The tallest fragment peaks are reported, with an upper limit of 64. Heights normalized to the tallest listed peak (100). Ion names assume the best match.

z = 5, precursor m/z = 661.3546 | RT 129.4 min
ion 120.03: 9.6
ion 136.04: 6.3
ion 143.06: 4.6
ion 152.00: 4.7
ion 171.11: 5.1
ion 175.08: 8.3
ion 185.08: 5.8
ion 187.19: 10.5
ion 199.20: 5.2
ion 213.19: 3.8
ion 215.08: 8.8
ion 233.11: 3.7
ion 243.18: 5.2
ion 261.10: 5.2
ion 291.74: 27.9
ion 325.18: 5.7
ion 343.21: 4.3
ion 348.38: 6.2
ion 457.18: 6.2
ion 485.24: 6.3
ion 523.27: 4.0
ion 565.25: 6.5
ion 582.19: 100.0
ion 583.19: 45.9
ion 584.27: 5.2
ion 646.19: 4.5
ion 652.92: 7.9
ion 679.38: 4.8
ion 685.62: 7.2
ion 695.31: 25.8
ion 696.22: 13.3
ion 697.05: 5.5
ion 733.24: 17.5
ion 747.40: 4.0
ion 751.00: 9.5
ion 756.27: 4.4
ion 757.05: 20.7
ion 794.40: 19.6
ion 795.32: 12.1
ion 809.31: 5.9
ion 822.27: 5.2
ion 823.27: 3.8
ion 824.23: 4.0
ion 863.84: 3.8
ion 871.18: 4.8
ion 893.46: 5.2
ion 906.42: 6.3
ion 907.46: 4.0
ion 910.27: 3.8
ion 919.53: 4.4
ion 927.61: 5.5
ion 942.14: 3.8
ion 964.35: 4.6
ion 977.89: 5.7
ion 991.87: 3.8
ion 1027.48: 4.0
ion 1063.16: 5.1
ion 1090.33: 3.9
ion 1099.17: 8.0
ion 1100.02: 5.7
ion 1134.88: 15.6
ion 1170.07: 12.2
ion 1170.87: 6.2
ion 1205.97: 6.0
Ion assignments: 175.08 (y1), 485.24 (y3), 243.18 (y3^2), 582.19 (y4), 291.74 (y4^2), 695.31 (y5), 794.40 (y6), 893.46 (y7), 215.08 (b2), 343.21 (b3), 457.18 (b4), 927.61 (b16^2), 977.89 (b17^2), 1099.17 (b19^2), 733.24 (b19^3), 1134.88 (b20^2), 757.05 (b20^3), 1170.07 (b21^2), 565.25 (y4-NH3), 325.18 (b3-H2O), 187.19 (a2), 751.00 (b20-H2O^3 or b20-NH3^3), 120.03 (F immonium), 136.04 (Y immonium), 583.19 (y4+i), 696.22 (y5+i), 795.32 (y6+i)
Likeliest peptide: LTQNPVLVHDDELIHETLEAAAVVLPYFR (confidence 99%)
Molecular formula: C151H236N38O45
Calculated mass: 3301.7347 Da
Matched intensity: 70%
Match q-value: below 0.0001
Taxon: Salmonella phage
Neutral mass: 3301.737 Da

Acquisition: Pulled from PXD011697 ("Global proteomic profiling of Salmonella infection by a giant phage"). Organism of origin: Salmonella phage SPN3US. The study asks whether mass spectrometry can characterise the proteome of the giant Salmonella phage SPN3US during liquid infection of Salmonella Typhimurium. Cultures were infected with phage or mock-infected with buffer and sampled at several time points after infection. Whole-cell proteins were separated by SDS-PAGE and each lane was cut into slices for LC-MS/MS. Recorded for this sample: material: cells; medium: M9CA medium with glucose. Proteins were subjected to digestion with trypsin. Recorded on Orbitrap Fusion Lumos. Expect fragment mass errors of up to 0.5 m/z.